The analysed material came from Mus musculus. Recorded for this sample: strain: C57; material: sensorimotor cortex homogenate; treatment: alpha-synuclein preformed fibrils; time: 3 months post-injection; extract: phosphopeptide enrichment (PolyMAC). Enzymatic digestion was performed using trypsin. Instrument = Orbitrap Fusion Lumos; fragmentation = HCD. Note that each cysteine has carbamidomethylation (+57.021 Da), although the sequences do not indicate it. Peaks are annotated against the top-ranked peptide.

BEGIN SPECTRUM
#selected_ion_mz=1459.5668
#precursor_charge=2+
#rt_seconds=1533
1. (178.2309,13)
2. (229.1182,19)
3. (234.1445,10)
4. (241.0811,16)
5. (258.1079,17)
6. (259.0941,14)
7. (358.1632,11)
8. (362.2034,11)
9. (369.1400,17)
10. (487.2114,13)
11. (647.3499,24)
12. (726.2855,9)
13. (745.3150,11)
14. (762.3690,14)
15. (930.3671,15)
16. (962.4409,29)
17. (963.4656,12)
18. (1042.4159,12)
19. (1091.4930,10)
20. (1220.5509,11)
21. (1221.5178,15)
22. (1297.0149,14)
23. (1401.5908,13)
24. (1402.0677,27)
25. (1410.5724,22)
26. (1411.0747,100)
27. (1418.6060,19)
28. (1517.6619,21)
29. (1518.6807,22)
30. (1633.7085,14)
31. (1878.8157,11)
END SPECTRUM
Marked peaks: y(2) = 234.1445 | y(4) = 362.2034 | y(6) = 647.3499 | y(7) = 762.3690 | y(9) = 962.4409 | y(10) = 1091.4930 | y(11) = 1220.5509 | b(2) = 229.1182 | b(3) = 358.1632 | b(4) = 487.2114 | b(8) = 930.3671 | y(13)-H3PO4 = 1418.6060 | y(14)-H3PO4 = 1517.6619 | b(6)-H2O = 726.2855 | precursor-H3PO4 2+ = 1410.5724 | internal EE-H2O = 241.0811 | internal EQ = 258.1079 | internal EE = 259.0941
Ranked matches:
- VEEEQEADEEDVS[Phospho]EEEAEDREGASK 0.99
Modified residues: phosphorylation on S13; Calculated mass: 2917.1146 Da; Backbone bonds with an ion: 11 of 24; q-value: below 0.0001; Source protein: Thioredoxin-related transmembrane protein 1 (Tmx1, Q8VBT0); Location: 233-257; Organism: Mus musculus; Neutral mass: 2917.119 Da